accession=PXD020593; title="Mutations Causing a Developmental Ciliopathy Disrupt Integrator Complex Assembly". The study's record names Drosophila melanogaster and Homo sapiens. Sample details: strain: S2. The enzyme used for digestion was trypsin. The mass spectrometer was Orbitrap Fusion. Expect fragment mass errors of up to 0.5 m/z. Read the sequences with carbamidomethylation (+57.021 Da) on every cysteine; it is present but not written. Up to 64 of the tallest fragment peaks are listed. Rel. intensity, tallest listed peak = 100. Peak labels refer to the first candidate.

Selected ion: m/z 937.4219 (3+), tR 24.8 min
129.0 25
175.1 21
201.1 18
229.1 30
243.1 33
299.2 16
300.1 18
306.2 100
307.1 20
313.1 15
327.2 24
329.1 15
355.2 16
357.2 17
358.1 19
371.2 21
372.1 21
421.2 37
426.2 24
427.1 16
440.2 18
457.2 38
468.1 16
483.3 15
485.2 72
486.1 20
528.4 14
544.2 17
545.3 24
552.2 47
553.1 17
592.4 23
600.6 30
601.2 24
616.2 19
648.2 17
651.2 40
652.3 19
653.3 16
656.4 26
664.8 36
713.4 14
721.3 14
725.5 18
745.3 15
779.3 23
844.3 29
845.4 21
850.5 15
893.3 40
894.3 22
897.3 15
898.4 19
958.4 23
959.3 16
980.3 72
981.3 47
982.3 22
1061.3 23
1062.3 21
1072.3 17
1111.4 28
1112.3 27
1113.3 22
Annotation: y1 +R 175.1; y2 +M 306.2; y3 +D 421.2; y4 +M 552.2; y5 +V 651.2; y6 +Q 779.3; y7 +N 893.3; y8 +S 980.3; y9 +M 1111.4; b2 +KN 243.1; b3 +D 358.1; b4 +V 457.2; b4++ 229.1; b5 +S 544.2; b7 +NS 745.3; b8 +V 844.3; b9 +N 958.4; b12++ +NQQ 664.8; b13++ +I 721.3; b15++ +EE 850.5; y4 13C 553.1; y5 13C 652.3; y7 13C 894.3; y8 13C 981.3
Match: KNDVSNSVNNQQIEEMSNQVMDMR, 99%
Monoisotopic mass: 2809.2429 Da
Precursor mass error: +0.3 ppm
Intensity explained: 48%
Bond coverage: 18 of 23
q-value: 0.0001
Residues whose order the peaks leave open: K1-N2, N6-S7, N10-Q12